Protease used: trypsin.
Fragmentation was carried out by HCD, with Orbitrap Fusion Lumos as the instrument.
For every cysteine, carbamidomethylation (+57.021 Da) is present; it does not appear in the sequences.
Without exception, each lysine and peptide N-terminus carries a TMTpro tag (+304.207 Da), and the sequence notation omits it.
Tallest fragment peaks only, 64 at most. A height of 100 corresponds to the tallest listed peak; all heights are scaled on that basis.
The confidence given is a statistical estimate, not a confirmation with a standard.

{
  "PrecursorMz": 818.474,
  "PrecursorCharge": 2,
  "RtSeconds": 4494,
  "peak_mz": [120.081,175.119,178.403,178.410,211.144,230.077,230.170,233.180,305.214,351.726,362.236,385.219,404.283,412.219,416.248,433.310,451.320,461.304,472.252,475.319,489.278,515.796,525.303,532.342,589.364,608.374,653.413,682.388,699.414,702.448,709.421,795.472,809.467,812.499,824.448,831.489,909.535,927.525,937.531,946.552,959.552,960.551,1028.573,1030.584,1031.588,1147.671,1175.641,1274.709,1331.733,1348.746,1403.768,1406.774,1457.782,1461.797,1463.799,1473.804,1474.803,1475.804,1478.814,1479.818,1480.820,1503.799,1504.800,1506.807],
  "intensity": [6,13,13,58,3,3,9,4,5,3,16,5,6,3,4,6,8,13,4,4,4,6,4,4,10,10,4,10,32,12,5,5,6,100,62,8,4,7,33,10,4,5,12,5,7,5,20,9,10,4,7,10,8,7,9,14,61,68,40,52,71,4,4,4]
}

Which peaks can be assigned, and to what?
175.119: y1 +R
489.278: y4 +SNI
699.414: y6 +PI
812.499: y7 +I
927.525: y8 +D
1028.573: y9 +T
1175.641: y10 +F
1274.709: y11 +V
362.236: b1 +G
461.304: b2 +V
608.374: b3 +F
709.421: b4 +T
824.448: b5 +D
937.531: b6 +I
1147.671: b8 +PI
1348.746: b10 +SN
385.219: y3-NH3
472.252: y4-NH3
682.388: y6-NH3
795.472: y7-NH3
433.310: a2
909.535: a6
809.467: parent-H2O++
211.144: internal IP
412.219: internal PISN
525.303: internal PISNI
120.081: immonium F
305.214: tag ion

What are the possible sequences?
GVFTDIPISNIR (99%)